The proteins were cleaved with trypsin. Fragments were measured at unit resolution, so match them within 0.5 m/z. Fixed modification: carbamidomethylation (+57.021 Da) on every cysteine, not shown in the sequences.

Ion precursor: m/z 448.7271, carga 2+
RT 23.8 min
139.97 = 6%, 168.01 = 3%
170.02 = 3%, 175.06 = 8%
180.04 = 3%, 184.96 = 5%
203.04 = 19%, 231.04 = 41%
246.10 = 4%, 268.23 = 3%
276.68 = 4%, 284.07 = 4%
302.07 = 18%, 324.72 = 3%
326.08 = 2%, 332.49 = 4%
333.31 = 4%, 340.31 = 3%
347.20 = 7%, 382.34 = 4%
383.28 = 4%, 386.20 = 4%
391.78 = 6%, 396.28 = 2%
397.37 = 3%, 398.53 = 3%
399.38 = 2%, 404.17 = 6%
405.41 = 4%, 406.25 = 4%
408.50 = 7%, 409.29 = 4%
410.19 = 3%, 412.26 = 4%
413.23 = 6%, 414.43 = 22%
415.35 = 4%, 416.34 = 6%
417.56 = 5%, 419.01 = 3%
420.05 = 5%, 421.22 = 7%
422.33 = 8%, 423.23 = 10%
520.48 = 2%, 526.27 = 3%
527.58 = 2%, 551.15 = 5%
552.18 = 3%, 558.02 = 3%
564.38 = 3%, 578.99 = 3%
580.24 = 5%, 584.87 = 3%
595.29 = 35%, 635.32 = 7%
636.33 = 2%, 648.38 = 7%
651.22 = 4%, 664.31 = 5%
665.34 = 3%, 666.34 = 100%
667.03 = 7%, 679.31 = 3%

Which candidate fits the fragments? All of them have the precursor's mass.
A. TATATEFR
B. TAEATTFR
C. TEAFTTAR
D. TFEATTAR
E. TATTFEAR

The answer is TEAFTTAR, option C. Ion matches (b and y): 4 for A, 5 for B, 10 for C, 7 for D and 4 for E.

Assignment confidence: confident, 99%
Explained peaks: y1 at 175.06 | y2 at 246.10 | y3 at 347.20 | y5 at 595.29 | y6 at 666.34 | b2 at 231.04 | b3 at 302.07 | b6 at 651.22 | b3-H2O at 284.07 | a2 at 203.04